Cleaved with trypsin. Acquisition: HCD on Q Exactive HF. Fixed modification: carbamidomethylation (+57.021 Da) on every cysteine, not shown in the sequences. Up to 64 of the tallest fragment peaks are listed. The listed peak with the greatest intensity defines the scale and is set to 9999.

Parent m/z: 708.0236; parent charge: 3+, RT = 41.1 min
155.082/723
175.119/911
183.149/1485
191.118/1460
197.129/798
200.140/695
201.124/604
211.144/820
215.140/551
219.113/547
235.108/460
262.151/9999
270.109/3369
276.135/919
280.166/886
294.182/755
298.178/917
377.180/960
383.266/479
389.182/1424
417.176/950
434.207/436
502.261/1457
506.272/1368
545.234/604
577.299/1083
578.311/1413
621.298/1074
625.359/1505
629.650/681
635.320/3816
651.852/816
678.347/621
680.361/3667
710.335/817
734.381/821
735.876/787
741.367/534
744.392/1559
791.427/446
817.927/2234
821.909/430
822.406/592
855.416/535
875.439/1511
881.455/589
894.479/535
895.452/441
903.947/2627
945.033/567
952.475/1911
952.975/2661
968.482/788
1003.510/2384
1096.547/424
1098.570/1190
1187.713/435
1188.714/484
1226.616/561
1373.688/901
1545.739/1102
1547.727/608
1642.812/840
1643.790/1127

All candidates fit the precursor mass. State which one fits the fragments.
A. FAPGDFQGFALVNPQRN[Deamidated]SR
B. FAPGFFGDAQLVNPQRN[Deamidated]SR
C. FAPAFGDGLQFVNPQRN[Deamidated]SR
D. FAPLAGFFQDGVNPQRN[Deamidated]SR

Result: A, FAPGDFQGFALVNPQRN[Deamidated]SR. Matches (b and y ions) = 12 for A, 7 for B, 7 for C and 6 for D.

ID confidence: confident, 99%
Explained peaks: 175.119 is y1; 191.118 is a2; 219.113 is b2; 262.151 is y2; 270.109 is internal-PGD; 276.135 is internal-GFA; 377.180 is y3; 417.176 is internal-PGDF; 545.234 is internal-PGDFQ; 578.311 is y10²⁺; 635.320 is y17³⁺; 651.852 is y11²⁺; 680.361 is y12²⁺; 735.876 is y13-NH3²⁺; 741.367 is y6-NH3; 744.392 is y13²⁺; 817.927 is y14²⁺; 855.416 is y7-NH3; 875.439 is y15²⁺; 903.947 is y16²⁺; 952.475 is y17²⁺; 952.975 is y17²⁺ iso1